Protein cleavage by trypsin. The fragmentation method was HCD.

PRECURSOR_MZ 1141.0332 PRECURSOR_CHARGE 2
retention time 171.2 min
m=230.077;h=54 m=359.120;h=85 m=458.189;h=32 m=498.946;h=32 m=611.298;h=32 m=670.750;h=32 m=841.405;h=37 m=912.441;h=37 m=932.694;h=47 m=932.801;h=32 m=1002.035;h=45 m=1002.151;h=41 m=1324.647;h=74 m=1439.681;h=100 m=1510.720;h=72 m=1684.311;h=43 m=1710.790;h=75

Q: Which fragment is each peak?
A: 611.298 y5, 841.405 y7 +MV, 912.441 y8 +A, 1324.647 y12, 1439.681 y13 +D, 1510.720 y14 +A, 1710.790 y16 +EA, 230.077 b2 +DN, 359.120 b3 +E, 458.189 b4 +V

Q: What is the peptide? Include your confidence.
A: DNEVIEAADANNLAMVFTGMR (confidence 99%)

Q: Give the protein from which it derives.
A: Bifunctional purine biosynthesis protein PurH (purH, Q8KFK6), residues 499 to 519.